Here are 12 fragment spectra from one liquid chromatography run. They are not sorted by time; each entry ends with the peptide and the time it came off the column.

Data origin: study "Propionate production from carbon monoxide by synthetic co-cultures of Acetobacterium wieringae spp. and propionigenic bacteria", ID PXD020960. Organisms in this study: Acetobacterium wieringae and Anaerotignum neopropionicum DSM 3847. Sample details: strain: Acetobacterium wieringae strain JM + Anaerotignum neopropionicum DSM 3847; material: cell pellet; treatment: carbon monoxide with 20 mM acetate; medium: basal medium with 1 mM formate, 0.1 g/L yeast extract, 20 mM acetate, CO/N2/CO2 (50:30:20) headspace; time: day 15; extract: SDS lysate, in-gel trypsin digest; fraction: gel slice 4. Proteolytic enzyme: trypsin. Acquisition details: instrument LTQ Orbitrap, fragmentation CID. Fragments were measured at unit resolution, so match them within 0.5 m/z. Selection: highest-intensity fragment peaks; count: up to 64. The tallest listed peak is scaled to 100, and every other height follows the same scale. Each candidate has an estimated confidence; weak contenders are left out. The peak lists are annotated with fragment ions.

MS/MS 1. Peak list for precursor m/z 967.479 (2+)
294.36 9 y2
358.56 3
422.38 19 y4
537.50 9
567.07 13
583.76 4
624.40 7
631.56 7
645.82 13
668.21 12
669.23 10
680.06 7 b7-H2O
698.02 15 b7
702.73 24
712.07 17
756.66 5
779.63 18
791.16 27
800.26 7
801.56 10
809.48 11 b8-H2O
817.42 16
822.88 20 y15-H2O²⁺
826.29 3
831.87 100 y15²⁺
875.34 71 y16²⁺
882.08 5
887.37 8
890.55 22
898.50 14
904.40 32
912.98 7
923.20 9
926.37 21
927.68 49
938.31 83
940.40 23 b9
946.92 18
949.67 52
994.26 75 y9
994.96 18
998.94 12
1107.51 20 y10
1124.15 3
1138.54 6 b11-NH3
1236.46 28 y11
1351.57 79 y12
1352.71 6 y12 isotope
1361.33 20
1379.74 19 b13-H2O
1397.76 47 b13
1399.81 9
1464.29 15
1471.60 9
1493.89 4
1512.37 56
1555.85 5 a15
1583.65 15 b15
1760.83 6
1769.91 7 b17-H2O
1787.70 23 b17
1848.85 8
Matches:
1. ALSPTIDEISQELDAGM[Oxidation]K | 99%
tR = 41.6 min

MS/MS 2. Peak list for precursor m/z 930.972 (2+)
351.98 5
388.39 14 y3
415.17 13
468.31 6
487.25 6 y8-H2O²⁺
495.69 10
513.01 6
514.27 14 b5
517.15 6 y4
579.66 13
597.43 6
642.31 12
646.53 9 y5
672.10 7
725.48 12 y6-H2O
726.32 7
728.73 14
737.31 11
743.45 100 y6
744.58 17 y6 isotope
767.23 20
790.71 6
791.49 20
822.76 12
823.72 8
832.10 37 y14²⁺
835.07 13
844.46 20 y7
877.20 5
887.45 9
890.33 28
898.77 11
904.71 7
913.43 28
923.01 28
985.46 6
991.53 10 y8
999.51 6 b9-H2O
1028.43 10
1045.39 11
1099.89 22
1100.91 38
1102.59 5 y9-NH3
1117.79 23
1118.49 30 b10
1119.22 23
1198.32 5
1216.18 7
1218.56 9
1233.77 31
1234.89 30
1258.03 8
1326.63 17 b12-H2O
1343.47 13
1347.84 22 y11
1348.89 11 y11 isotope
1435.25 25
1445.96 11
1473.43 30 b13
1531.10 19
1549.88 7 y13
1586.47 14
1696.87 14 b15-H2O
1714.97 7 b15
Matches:
1. VVIDSLDQM[Oxidation]TPEELQK | 99%
tR = 29.9 min

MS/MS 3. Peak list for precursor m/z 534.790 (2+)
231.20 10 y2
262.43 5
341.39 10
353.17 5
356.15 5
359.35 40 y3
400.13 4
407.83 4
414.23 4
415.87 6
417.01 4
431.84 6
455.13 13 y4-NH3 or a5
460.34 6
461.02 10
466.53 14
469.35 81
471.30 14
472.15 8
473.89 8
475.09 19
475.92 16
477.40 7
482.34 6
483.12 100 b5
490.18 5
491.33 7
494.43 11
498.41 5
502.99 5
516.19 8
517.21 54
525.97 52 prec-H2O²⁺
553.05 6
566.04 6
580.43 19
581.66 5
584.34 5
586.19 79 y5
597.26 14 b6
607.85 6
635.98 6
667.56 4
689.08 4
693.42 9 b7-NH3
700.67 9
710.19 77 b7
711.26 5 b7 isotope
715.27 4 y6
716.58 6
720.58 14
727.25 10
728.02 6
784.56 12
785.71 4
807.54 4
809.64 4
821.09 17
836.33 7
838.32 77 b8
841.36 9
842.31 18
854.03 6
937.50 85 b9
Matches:
1. GPQAENIQVI | 99%
tR = 31.3 min

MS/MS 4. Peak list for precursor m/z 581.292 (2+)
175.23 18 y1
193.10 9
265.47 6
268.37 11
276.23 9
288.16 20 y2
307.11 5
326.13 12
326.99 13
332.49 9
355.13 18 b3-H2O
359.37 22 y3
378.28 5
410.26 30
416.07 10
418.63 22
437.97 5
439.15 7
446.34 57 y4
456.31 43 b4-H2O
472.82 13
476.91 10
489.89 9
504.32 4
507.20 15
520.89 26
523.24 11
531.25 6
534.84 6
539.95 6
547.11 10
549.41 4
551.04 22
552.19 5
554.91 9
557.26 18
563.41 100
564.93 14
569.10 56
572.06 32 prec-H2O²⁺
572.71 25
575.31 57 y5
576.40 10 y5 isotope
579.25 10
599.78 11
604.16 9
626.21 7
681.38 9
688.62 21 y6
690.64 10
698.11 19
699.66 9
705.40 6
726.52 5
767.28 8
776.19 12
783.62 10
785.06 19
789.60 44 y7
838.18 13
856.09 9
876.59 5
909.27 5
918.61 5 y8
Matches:
1. ENETLESALR | 99%
tR = 26.8 min

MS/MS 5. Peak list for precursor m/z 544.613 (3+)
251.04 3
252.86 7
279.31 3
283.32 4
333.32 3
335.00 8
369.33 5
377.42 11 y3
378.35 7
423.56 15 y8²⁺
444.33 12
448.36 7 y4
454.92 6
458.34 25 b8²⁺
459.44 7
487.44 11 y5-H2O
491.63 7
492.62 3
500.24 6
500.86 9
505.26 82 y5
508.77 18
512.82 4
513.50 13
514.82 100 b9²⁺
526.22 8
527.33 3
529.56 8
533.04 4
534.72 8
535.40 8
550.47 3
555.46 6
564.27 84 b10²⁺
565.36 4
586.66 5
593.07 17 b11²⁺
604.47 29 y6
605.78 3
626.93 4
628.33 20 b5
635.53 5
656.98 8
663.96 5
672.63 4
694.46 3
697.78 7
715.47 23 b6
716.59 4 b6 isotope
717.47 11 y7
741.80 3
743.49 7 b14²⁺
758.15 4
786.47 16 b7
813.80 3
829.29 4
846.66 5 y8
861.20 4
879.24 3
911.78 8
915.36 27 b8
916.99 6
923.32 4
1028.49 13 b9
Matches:
1. RQEDVSAEIVGATEK | 99%
tR = 25.0 min

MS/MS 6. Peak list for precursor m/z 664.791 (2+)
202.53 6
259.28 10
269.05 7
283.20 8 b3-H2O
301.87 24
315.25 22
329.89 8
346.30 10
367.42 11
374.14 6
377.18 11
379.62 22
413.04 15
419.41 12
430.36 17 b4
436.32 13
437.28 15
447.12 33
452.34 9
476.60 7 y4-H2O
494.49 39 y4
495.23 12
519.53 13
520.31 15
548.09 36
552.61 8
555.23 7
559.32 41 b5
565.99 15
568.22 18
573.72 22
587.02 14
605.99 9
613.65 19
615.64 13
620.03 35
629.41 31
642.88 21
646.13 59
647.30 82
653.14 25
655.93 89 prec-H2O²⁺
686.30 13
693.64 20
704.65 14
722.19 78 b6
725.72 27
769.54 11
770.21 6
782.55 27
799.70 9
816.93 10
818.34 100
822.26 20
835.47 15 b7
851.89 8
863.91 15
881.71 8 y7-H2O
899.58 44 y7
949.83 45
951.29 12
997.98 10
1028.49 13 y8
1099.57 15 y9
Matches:
1. DNAEEYLDTMK | 99%
tR = 30.3 min

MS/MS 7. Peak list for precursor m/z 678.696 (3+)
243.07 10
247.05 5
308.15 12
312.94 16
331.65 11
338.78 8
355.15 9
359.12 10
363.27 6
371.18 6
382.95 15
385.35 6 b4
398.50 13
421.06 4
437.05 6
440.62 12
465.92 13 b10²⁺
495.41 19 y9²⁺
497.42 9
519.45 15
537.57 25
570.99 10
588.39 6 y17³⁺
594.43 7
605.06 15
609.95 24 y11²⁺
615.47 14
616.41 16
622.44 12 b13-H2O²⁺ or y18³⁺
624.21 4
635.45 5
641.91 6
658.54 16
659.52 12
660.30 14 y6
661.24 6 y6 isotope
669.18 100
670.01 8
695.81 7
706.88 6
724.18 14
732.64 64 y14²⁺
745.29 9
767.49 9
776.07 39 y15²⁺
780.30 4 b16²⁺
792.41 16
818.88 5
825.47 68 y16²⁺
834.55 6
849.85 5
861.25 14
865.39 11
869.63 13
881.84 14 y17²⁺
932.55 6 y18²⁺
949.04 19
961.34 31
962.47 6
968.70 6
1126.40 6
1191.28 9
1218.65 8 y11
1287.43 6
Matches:
1. GITLVSASSNDSELKGQLSK | 99%
tR = 28.8 min

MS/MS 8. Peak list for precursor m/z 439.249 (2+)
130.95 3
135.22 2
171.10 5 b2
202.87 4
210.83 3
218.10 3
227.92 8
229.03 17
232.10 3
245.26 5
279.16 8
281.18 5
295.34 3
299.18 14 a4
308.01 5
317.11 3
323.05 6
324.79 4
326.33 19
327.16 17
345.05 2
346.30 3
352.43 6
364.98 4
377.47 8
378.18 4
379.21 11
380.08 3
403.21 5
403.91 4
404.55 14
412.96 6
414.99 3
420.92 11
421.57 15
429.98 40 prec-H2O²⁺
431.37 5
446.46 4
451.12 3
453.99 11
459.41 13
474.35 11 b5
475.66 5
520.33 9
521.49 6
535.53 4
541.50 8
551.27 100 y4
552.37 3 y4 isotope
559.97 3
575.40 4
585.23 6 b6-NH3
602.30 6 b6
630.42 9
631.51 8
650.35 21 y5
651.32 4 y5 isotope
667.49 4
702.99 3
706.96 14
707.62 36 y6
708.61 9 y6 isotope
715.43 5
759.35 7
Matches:
1. GLGVFQTR | 99%
tR = 29.1 min

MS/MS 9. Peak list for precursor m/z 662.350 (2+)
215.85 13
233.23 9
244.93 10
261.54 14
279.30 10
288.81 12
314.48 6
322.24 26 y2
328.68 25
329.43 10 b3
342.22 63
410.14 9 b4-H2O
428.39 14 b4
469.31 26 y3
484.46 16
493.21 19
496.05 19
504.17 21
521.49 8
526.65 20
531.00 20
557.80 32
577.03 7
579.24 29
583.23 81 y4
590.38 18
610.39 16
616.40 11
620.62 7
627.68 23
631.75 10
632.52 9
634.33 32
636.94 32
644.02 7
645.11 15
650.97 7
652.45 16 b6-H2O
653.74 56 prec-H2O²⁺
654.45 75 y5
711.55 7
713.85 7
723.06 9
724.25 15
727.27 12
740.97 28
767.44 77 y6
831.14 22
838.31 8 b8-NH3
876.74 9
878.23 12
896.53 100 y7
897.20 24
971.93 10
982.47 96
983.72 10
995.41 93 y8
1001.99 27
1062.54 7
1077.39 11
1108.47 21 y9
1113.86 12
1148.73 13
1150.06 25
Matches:
1. SQIVEIANM[Oxidation]FR | 90%
tR = 36.2 min

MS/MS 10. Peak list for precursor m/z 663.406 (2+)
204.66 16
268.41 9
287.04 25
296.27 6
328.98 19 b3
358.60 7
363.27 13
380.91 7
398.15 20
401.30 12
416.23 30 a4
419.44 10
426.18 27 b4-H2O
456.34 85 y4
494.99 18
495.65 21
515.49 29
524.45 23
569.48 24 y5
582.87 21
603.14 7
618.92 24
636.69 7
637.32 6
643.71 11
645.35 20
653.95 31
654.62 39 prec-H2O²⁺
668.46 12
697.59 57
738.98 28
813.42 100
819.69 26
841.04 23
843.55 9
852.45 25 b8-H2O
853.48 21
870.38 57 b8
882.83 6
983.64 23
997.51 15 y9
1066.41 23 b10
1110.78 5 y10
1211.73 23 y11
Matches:
1. NTLDLSIIPVLK | 99%
tR = 48.0 min

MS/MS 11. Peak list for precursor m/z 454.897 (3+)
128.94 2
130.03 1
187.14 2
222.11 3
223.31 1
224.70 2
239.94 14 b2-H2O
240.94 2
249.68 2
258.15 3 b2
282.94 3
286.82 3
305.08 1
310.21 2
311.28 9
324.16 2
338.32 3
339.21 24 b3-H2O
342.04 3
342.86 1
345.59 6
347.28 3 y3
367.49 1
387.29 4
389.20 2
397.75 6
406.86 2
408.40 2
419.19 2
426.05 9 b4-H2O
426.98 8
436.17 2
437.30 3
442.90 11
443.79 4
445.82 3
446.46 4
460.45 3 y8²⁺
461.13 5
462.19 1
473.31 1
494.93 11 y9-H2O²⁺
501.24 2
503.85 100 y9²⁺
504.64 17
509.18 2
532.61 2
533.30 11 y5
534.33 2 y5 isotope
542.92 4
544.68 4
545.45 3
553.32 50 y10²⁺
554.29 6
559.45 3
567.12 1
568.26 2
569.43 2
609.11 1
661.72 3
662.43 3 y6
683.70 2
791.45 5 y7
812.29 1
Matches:
1. EQVSKEEADSIK | 99%
tR = 11.3 min

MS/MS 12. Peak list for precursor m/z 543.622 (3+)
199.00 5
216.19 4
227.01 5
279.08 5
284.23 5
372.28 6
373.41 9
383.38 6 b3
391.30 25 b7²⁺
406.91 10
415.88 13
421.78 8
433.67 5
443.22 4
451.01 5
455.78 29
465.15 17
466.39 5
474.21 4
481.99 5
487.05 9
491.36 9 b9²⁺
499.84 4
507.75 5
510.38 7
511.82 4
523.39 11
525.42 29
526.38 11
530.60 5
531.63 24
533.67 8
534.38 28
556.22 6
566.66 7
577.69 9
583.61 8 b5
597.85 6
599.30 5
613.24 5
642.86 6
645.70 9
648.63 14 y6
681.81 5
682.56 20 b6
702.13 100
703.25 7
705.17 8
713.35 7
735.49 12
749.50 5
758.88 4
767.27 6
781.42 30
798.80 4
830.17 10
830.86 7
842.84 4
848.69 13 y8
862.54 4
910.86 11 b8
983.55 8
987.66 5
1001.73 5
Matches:
1. RPESLVVEATDLDGK | 99%
tR = 30.6 min